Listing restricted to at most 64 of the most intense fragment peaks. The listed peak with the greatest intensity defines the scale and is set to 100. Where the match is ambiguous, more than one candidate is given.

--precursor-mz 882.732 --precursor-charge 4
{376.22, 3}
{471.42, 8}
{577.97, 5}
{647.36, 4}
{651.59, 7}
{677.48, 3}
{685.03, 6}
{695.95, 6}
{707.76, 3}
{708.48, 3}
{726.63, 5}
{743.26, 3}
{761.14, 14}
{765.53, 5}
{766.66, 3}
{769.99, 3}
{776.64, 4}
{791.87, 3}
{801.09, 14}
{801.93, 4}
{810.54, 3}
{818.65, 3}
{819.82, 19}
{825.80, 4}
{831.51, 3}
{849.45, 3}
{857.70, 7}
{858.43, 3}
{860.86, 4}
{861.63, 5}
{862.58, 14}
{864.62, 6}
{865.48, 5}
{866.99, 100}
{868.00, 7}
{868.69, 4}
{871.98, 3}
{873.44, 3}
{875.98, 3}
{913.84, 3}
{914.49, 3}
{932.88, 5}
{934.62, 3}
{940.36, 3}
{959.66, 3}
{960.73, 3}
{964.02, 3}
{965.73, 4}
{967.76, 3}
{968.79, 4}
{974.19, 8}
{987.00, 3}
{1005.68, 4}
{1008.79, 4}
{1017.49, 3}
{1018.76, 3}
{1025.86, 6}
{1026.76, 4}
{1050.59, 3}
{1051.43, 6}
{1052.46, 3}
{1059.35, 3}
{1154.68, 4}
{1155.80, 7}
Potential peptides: {"[TMT6plex]-IQPGSQQADFLDALIVSM[Oxidation]DVIQHETIGK[TMT6plex]": 0.70}
Observed mass: 3526.899 Da
Labelled peaks: y1 (376.22), y4 (647.36), b2 (471.42), b13++ (801.09)

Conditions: The sample analysed here came from Homo sapiens. Protease used: trypsin. Mass spectrometer Orbitrap Fusion Lumos, fragmentation CID. Fragment tolerance: 0.5 m/z.